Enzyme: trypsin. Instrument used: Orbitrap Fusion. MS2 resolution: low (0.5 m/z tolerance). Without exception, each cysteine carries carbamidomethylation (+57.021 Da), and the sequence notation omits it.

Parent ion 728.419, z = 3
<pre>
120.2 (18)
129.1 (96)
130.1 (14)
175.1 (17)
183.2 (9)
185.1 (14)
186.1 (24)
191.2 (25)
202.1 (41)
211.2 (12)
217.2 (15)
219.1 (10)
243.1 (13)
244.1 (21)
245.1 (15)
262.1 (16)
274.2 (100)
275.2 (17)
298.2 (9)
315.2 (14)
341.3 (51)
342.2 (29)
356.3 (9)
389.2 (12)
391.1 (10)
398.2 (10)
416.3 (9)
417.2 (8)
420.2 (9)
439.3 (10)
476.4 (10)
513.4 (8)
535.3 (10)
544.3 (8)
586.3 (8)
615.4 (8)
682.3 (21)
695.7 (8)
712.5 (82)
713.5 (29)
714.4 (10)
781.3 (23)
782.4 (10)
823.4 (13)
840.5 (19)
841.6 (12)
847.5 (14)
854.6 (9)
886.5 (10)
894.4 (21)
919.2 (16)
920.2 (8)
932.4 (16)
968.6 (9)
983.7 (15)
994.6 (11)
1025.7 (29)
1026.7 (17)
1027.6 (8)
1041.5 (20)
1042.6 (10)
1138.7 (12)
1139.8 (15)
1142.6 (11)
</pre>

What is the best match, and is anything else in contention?
1. AFKEDVLEILGKQPLIDVR: 99%

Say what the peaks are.
* 120.2 = Imm-F
* 175.1 = y1
* 191.2 = a2
* 219.1 = b2
* 274.2 = y2
* 389.2 = y3
* 513.4 = y9²⁺
* 615.4 = y5
* 712.5 = y6
* 713.5 = y6 13C
* 840.5 = y7
* 854.6 = y15²⁺
* 919.2 = y16²⁺
* 932.4 = b8
* 968.6 = y8
* 1025.7 = y9
* 1026.7 = y9 13C
* 1138.7 = y10

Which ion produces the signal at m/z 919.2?
The ion observed at m/z 919.2 is y16²⁺. It represents the last 16 residues (EDVLEILGKQPLIDVR), charge 2+.

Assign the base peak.
At m/z 274.2: y2, corresponding to the last 2 residues (VR), charge 1+.